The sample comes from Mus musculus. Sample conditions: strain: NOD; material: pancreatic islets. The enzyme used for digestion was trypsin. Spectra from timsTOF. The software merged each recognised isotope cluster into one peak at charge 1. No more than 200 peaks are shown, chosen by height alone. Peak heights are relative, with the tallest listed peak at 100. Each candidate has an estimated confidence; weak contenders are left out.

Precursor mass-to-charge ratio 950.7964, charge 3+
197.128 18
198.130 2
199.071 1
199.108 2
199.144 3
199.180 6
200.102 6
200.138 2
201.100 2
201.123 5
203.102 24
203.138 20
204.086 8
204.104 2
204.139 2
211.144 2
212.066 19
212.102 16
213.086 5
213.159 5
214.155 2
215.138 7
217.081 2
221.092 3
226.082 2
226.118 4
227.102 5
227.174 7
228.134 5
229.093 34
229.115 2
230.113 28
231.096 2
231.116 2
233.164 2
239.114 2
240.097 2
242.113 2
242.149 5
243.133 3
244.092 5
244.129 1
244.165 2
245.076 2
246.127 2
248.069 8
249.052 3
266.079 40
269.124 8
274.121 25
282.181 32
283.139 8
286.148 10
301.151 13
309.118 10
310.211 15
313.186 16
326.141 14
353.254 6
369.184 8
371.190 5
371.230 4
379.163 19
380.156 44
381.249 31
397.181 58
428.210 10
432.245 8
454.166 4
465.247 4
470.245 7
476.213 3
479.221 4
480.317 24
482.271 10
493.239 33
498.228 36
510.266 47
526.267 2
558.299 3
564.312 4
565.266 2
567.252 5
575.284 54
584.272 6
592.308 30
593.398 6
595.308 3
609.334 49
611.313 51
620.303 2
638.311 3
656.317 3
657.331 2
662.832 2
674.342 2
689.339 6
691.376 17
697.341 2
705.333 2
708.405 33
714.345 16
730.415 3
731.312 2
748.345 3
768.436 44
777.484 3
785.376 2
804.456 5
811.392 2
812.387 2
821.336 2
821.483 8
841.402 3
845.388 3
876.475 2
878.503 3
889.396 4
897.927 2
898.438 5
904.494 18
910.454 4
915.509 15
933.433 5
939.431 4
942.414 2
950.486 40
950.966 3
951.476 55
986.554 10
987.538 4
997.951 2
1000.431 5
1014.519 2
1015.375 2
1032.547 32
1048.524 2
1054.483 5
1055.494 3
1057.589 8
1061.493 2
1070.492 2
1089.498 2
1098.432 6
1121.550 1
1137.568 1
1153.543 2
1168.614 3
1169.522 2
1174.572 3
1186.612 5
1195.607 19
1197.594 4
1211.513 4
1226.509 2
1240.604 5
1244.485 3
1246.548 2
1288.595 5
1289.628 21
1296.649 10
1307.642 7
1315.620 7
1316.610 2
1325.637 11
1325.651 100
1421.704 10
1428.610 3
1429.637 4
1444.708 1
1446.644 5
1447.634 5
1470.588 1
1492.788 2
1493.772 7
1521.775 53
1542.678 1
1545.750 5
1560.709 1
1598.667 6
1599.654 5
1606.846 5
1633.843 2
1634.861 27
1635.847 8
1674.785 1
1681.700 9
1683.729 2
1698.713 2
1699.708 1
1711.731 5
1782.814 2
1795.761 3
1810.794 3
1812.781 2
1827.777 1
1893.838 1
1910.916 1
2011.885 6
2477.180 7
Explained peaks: y2 +AL 203.138; y4 +TQ 432.245; y10 1054.483; y11 +D 1169.522; b2 +NN 229.093; b3 +P 326.141; b4 +A 397.181; b5 +I 510.266; b6 +V 609.334; b7 +V 708.405; b8 +I 821.483; b9 +G 878.503; y3-H2O 313.186; y13-H2O 1428.610; y14-NH3 1542.678; y19-H2O 2011.885; b2-NH3 212.066; b3-NH3 309.118; b4-NH3 380.156; b5-NH3 493.239; b6-NH3 592.308; b7-NH3 691.376; b8-NH3 804.456; b25-H2O^2 1315.620; a2 201.100; a4 369.184; a5 482.271; internal-GAT-H2O 212.102; internal-GAT 230.113; internal-DGA 244.092; internal-PAI 282.181; internal-NPA 283.139; internal-ATQ 301.151; internal-PAIV 381.249; internal-PAIVV 480.317; internal-PAIVVI 593.398; internal-GAT+i 231.116; y10+i 1055.494
Match: NNPAIVVIGNNGQINYDHQNDGATQAL
Probability: 0.90
Other candidates: -
Modifications: none
Mass error: -0.7 ppm
Share of listed intensity explained: 35%
Bonds covered: 12 of 26
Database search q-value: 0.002
Precursor neutral mass: 2849.367 Da